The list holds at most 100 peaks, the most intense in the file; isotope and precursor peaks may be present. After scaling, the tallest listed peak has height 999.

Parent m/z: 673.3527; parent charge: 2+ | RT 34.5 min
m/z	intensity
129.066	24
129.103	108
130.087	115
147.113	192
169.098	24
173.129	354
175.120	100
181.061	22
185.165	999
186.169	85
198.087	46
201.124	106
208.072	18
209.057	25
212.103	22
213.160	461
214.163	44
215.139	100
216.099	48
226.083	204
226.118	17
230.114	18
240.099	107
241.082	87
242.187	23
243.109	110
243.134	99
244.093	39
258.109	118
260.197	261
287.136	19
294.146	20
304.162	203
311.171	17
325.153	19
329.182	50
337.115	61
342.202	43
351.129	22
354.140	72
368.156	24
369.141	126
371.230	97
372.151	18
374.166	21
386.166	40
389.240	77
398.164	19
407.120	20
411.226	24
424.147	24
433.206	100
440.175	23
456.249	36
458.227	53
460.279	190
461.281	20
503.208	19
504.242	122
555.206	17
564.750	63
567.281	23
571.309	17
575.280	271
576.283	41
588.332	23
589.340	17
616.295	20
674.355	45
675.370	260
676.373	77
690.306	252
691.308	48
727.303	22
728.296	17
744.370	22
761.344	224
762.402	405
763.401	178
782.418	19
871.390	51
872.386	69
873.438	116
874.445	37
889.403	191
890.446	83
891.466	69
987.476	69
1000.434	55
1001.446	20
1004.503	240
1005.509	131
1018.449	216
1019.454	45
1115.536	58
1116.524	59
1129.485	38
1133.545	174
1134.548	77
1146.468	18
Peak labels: [(147.113, "y1 +K"), (260.197, "y2 +L"), (389.240, "y3 +E"), (460.279, "y4 +A"), (588.332, "y5 +Q"), (675.370, "y6 +S"), (762.402, "y7 +S"), (1004.503, "y9 +NQ"), (1133.545, "y10 +E"), (567.281, "y10²⁺"), (213.160, "b2 +VL"), (342.202, "b3 +E"), (456.249, "b4 +N"), (129.103, "y1-H2O"), (130.087, "y1-NH3"), (242.187, "y2-H2O"), (371.230, "y3-H2O"), (571.309, "y5-NH3"), (329.182, "y6-H2O²⁺"), (873.438, "y8-NH3"), (987.476, "y9-NH3"), (1115.536, "y10-H2O"), (1116.524, "y10-NH3"), (185.165, "a2"), (198.087, "internal-QS-H2O"), (215.139, "internal-LE-CO"), (216.099, "internal-QS"), (226.083, "internal-EN-H2O"), (243.109, "internal-NQ"), (243.134, "internal-LE"), (244.093, "internal-EN"), (287.136, "internal-SQA"), (354.140, "internal-ENQ-H2O"), (372.151, "internal-ENQ"), (374.166, "internal-SSQA"), (186.169, "a2 iso1"), (214.163, "b2 iso1"), (461.281, "y4 iso1"), (589.340, "y5 iso1"), (676.373, "y6 iso1"), (763.401, "y7 iso1"), (874.445, "y8-NH3 iso1"), (1005.509, "y9 iso1"), (1134.548, "y10 iso1")]
What it could be:
- VLENQSSQAELK (prob. 0.99)
PTMs: none
Formula: C56H96N16O22
Calculated mass: 1344.6885 Da
Mass error: +1.7 ppm
Explained intensity: 59%
Cleavages seen: 10 of 11
Source protein: Chromogranin-A (CHGA, P10645)
Protein's organism: Homo sapiens
Observed mass: 1344.691 Da
Residues whose order the peaks leave open: V1-L2

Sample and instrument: Origin (species): Homo sapiens. Acquired with HCD fragmentation.